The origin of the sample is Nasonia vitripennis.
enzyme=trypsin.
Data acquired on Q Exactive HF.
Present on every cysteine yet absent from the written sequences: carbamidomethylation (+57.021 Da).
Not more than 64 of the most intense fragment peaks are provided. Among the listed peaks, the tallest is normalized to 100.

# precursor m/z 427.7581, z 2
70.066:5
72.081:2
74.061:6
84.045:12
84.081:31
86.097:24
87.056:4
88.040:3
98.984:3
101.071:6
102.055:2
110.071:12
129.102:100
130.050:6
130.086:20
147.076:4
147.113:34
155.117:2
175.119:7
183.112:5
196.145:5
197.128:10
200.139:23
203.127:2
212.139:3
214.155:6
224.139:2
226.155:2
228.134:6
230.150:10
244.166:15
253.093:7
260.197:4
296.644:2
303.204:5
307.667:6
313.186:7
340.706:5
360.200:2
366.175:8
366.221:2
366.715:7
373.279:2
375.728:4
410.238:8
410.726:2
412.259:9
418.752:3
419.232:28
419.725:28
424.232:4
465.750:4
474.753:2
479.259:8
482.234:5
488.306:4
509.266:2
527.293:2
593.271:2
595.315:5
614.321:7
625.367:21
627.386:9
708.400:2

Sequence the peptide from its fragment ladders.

The precursor's neutral mass is 853.502 Da, given m/z 427.7581 and charge 2+.

y ladder, starting at 19.018 for water plus a proton, read from the C-terminus:
y1 147.113: +128.095 = K
y2 260.197: +113.084 = L/I
y3 373.279: +113.082 = L/I
y4 488.306: +115.027 = D
y5 625.367: +137.061 = H
Remaining mass between the last y ion and MH+: 229.14 = tentatively K + T, order unknown

The b ladder begins at 1.007 (a proton) and is read from the N-terminus:
b2 230.150: +229.143 = tentatively K + T, order unknown
b4 482.234: +252.084 = tentatively D + H, order unknown
b5 595.315: +113.081 = L/I
b6 708.400: +113.085 = L/I
Delta (MH+ - H2O - last b): 128.10 = K

So far the sequence reads <gap 229.143>HDLLK, with masses in place of the unread parts. I and L are not distinguished.

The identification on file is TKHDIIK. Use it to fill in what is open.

229.143 = TK (calculated 229.143)
Calculated mass 853.502 Da; observed 853.502 Da.

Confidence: 99%
Peak annotations: a1 74.061; imm. K-NH3 84.081; imm. L/I 86.097; imm. D 88.040; imm. H 110.071; y1-H2O 129.102; y1-NH3 130.086; y1 147.113; b2-H2O 212.139; b2 230.150; y2 260.197; y5++ 313.186; internal HDI 366.175; y3 373.279; precursor-H2O++ 418.752; internal HDII 479.259; b4 482.234; y4 488.306; b5 595.315; y5 625.367; b6 708.400